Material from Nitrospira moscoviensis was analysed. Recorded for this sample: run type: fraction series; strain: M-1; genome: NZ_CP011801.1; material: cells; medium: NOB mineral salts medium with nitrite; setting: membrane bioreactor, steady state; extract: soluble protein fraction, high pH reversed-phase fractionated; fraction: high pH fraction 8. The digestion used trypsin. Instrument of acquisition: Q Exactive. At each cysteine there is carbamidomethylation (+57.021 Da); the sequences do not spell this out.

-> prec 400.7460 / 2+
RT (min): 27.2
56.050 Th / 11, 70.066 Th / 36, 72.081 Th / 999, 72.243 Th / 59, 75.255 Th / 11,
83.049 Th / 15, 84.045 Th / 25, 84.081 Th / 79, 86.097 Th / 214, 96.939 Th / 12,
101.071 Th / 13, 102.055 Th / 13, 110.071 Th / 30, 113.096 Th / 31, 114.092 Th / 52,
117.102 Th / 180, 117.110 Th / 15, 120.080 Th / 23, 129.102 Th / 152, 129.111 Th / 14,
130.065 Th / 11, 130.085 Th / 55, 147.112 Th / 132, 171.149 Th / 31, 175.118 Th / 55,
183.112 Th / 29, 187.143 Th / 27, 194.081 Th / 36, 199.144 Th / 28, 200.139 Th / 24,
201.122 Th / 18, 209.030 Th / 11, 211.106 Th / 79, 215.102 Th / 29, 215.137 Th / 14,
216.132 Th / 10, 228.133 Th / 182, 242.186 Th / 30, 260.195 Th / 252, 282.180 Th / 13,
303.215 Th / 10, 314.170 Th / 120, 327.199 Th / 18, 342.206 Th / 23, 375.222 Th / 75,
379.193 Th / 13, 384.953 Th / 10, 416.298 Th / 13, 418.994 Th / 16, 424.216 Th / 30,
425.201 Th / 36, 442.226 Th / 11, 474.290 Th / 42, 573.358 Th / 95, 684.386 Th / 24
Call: VQVVDLK 99%
Modifications: none
Calculated monoisotopic mass: 799.4804 Da
Cleavages seen: 5 of 6
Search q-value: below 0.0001
Organism: Nitrospira moscoviensis
Matched peaks:
  72.081 immonium V
  84.045 immonium Q-NH3
  84.081 immonium K-NH3
  86.097 immonium L/I
  101.071 immonium Q
  129.102 y1-H2O
  130.085 y1-NH3
  147.112 y1
  171.149 internal VV-CO
  199.144 internal VV
  200.139 a2
  211.106 b2-NH3
  215.102 internal VD
  228.133 b2
  242.186 y2-H2O
  260.195 y2
  314.170 internal VVD
  327.199 b3
  342.206 y6-H2O^2
  375.222 y3
  442.226 internal QVVD
  474.290 y4
  573.358 y5
  684.386 y6-NH3